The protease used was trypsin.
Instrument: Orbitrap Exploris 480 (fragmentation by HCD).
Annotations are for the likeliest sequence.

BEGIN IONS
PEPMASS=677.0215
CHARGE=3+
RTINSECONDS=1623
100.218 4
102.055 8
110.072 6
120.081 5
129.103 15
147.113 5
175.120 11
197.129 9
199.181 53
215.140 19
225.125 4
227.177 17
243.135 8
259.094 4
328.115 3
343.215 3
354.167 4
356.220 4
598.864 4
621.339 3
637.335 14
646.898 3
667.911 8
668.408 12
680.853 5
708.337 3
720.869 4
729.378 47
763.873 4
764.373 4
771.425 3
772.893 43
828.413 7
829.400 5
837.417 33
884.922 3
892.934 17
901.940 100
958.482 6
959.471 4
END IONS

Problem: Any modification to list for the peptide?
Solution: No, nothing to report.

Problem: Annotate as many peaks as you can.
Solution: y1 (175.120), y10^2+ (637.335), y11^2+ (680.853), y12^2+ (729.378), y13^2+ (772.893), y14^2+ (837.417), y15^2+ (901.940), y16^2+ (958.482), b2 (227.177), b3 (356.220), y12-NH3^2+ (720.869), y14-H2O^2+ (828.413), y15-H2O^2+ (892.934), a2 (199.181), internal IE-CO (215.140), internal IE-H2O (225.125), internal IE (243.135), internal EE (259.094), immonium E (102.055)

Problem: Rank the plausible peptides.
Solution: LIEESPSPIMTEELRER (99%)

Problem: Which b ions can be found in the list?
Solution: b2 and b3.

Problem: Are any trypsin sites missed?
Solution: 1 found, after R15.